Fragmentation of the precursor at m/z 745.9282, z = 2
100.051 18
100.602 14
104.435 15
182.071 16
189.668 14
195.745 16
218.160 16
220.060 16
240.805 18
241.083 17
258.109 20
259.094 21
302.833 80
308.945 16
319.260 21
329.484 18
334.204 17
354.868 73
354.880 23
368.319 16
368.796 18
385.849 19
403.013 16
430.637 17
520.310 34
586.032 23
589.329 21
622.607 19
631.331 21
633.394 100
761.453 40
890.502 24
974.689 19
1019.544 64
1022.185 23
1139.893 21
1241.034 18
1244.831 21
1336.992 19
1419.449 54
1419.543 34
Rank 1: (tmtpro)-NTIQEEVVAAL, 98%
Formula: C59[13C]7H112N14[15N]2O22
Intensity explained: 24%
Backbone bonds with an ion: 5 of 10
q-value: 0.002
Protein match: Sialoadhesin (Siglec1, Q62230)
Residues: 1685-1695
Species: Mus musculus
Neutral mass: 1489.842 Da
Order not shown by the fragments: N1-T2, V7-L11
Fragment matches: b2+ at 520.310, b3+ at 633.394, b4+ at 761.453, b5+ at 890.502, b6+ at 1019.544

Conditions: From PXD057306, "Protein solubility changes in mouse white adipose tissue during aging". Species: Mus musculus. Tissue fractions run on short SDS gels, in-gel trypsin digestion, 18-plex TMT labeling, pooling, basic pH reverse phase fractionation; nano C18 90 min gradient, Q Exactive HF data-dependent HCD MS/MS. Sample details: run type: fraction series; material: white adipose tissue; fraction: basic pH reverse phase fraction 19. Protease: trypsin. Instrument: Q Exactive HF, HCD.